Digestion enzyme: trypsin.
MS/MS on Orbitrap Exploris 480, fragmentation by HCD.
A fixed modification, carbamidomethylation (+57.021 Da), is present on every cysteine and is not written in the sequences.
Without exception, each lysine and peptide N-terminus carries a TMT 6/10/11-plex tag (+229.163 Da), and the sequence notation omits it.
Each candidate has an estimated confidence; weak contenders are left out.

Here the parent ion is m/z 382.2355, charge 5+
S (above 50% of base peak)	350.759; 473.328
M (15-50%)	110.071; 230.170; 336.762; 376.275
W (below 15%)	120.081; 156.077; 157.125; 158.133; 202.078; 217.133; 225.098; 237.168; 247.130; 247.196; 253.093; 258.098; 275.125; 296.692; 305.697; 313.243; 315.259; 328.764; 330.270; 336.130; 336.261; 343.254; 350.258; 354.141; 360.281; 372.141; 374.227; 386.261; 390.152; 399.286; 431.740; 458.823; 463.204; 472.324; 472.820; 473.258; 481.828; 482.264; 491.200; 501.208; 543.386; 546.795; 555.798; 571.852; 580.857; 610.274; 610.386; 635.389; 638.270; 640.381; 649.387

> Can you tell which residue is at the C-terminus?
Residue: lysine (K).

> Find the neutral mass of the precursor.
A neutral mass of 1906.141 Da follows from (m/z − 1.00728) × 5.

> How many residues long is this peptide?
10 amino acid residues.

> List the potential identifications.
LKPFTDHHPK
Est. probability: 99%

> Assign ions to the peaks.
| m/z | ion |
|---|---|
| 376.275 | y1 +K |
| 473.328 | y2 +P |
| 237.168 | y2^2 |
| 610.386 | y3 +H |
| 305.697 | y3^2 |
| 374.227 | y4^2 +H |
| 431.740 | y5^2 +D |
| 482.264 | y6^2 +T |
| 555.798 | y7^2 +F |
| 343.254 | b1 +L |
| 350.759 | b2^2 +K |
| 399.286 | b3^2 +P |
| 472.820 | b4^2 +F |
| 580.857 | b6^2 +TD |
| 649.387 | b7^2 +H |
| 473.258 | y6-H2O^2 |
| 546.795 | y7-H2O^2 |
| 571.852 | b6-H2O^2 |
| 640.381 | b7-H2O^2 |
| 315.259 | a1 |
| 225.098 | int DH-CO |
| 247.130 | int HH-CO |
| 253.093 | int DH |
| 275.125 | int HH |
| 336.130 | int TDH-H2O |
| 354.141 | int TDH |
| 390.152 | int DHH |
| 491.200 | int TDHH |
| 501.208 | int FTDH |
| 110.071 | immonium H |
| 120.081 | immonium F |
| 230.170 | tag ion |